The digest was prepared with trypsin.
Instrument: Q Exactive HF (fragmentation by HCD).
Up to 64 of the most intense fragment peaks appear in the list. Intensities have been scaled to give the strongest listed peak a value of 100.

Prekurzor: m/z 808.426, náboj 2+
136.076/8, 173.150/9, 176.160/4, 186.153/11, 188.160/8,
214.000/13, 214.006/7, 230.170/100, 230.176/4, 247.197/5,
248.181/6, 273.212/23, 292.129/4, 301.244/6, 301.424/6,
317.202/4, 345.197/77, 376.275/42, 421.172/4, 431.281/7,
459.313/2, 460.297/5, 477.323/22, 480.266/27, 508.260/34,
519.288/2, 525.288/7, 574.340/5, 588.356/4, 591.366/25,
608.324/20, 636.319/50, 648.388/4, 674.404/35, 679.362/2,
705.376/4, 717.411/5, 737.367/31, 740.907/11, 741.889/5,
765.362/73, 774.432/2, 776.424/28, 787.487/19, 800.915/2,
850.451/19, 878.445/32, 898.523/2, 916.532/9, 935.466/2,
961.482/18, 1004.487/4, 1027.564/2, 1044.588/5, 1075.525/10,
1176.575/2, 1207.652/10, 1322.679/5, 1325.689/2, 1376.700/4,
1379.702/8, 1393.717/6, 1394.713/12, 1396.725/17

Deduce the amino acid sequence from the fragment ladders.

Precursor (2+) at m/z 808.426: neutral mass 1614.837 Da.

Start at 19.018 (water plus a proton) and follow the y series from the C-terminus:
y1 376.275: +357.257 = K(+229.16)
y2 477.323: +101.048 = T
y3 591.366: +114.043 = N
Gap from the last y ion to MH+: 1024.48 = a gap (residues unknown)

b series, N-terminal residue first, counted from a proton (1.007):
b1 345.197: +344.190 = D with the terminal +229.16
b2 508.260: +163.063 = Y
b3 636.319: +128.059 = Q
b4 765.362: +129.043 = E
b5 878.445: +113.083 = L/I

Joining the ladders at b 878.445 and y 591.366: 147.04 = M(+15.99)

The peptide (tmt)-DYQELM(ox)NTK(tmt) is the match, with a theoretical mass of 1614.833 Da. The ladders do not distinguish L from I.

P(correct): 0.99
Annotated peaks: 136.08 -> immonium Y, 230.17 -> cleaved tag, 292.13 -> int(YQ), 317.20 -> a1, 345.20 -> b1, 376.28 -> y1, 421.17 -> int(YQE), 459.31 -> y2-H2O, 460.30 -> y2-NH3, 477.32 -> y2, 480.27 -> a2, 508.26 -> b2, 574.34 -> y3-NH3, 591.37 -> y3, 608.32 -> a3, 636.32 -> b3, 674.40 -> y4-CH4SO, 737.37 -> a4, 765.36 -> b4, 776.42 -> parent-CH4SO²⁺, 787.49 -> y5-CH4SO, 850.45 -> a5, 878.45 -> b5, 916.53 -> y6-CH4SO, 961.48 -> b6-CH4SO, 1044.59 -> y7-CH4SO, 1075.53 -> b7-CH4SO, 1176.58 -> b8-CH4SO, 1207.65 -> y8-CH4SO